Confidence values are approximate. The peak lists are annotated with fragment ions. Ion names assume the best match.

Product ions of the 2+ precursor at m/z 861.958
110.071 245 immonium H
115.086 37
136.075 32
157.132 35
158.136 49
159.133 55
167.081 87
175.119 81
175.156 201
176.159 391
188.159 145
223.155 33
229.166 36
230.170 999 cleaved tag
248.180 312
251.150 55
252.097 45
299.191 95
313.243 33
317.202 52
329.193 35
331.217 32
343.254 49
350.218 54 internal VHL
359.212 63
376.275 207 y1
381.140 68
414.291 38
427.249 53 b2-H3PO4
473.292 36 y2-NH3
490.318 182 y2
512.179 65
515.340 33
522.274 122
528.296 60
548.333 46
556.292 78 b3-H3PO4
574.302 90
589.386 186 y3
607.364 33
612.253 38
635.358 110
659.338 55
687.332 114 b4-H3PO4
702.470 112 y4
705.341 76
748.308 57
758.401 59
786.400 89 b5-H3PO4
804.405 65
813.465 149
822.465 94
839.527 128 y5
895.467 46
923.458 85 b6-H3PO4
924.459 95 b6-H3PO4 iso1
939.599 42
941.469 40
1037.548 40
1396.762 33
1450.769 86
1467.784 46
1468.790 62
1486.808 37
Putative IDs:
1. (tmt)-S(ph)QEMVHLVNK(tmt), 0.99
PTMs: a TMT 6/10/11-plex tag on the N-terminus, phosphorylation on S1 and a TMT 6/10/11-plex tag on K10; Formula: C66[13C]8H126N17[15N]2O23PS; Calculated monoisotopic mass: 1721.8941 Da; Backbone bonds with an ion: 5 of 9; Residues the ladder does not order: S1-V5

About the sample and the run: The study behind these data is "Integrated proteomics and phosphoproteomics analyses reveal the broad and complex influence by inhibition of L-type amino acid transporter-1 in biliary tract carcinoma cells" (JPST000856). Sample species: Homo sapiens. The proteins were cleaved with trypsin. These spectra were measured on Q Exactive.